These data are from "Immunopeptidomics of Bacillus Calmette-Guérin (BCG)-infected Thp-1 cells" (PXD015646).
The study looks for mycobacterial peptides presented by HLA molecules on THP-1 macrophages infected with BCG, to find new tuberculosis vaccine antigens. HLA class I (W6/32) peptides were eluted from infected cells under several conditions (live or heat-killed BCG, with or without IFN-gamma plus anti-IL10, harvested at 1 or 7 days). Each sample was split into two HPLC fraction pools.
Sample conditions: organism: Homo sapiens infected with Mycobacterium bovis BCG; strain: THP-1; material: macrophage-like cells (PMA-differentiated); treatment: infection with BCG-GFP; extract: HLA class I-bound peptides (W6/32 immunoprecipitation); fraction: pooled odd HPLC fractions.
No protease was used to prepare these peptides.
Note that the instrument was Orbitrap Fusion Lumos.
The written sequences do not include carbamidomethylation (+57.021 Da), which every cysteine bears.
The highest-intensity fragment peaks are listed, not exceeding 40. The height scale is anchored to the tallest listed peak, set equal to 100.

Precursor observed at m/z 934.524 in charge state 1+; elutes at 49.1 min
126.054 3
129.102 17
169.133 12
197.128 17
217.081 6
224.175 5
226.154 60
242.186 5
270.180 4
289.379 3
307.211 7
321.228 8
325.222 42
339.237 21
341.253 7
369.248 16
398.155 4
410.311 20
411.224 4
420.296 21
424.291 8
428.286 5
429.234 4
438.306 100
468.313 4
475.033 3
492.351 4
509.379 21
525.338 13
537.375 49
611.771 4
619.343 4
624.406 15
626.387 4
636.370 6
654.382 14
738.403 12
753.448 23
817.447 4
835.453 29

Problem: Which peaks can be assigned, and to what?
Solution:
169.133: a2
197.128: b2
217.081: internal-SE
226.154: internal-PK
242.186: internal-KL
325.222: b3
339.237: internal-PKL
341.253: internal-KLV
398.155: y3
410.311: a4
420.296: b4-H2O
428.286: internal-KLVS
429.234: internal-LVSE
438.306: b4
509.379: a5
525.338: internal-PKLVS
537.375: b5
624.406: b6
654.382: internal-PKLVSE
738.403: y6
753.448: b7
817.447: y7-H2O
835.453: y7

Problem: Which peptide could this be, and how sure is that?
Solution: VPKLVSEY
Assignment confidence: almost certain, 99%

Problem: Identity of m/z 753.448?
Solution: m/z 753.448 is b7: the first 7 residues (VPKLVSE), charge 1+.